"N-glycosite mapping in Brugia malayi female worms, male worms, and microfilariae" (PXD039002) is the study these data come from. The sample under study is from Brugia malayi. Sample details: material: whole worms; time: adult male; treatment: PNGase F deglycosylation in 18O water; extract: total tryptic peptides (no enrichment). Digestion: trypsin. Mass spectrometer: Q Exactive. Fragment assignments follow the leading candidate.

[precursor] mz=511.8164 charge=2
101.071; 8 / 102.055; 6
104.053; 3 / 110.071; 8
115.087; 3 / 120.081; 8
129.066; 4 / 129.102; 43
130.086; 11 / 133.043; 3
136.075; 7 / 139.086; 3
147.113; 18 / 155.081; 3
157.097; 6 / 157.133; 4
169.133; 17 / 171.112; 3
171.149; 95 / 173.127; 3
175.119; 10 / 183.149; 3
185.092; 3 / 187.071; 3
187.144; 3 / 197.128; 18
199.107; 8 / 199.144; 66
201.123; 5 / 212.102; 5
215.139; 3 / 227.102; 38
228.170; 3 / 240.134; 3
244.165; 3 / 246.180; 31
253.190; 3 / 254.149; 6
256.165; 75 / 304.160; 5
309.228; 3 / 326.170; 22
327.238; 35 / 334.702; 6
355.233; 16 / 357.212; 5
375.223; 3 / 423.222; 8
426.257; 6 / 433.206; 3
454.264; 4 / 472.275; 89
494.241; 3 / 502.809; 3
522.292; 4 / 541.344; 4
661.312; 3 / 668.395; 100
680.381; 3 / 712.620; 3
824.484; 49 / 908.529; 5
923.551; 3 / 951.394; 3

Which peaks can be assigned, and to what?
147.113 y1+ +K, 246.180 y2+ +V, 375.223 y3+ +E, 472.275 y4+ +P, 668.395 y6+ +PV, 334.702 y6++, 824.484 y8+ +GV, 923.551 y9+ +V, 199.144 b2+ +VV, 256.165 b3+ +G, 355.233 b4+ +V, 129.102 y1-H2O+, 130.086 y1-NH3+, 357.212 y3-H2O+, 454.264 y4-H2O+, 171.149 a2+, 228.170 a3+, 327.238 a4+, 502.809 p-H2O++, 157.097 int(VG), 169.133 int(VP-CO), 197.128 int(VP), 199.107 int(PE-CO), 227.102 int(PE), 254.149 int(GVP), 326.170 int(VPE), 423.222 int(PVPE), 522.292 int(PVPEV), 102.055 imm E

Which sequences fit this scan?
VVGVPVPEVK
Chance of being right: 0.99
Other candidates: none in contention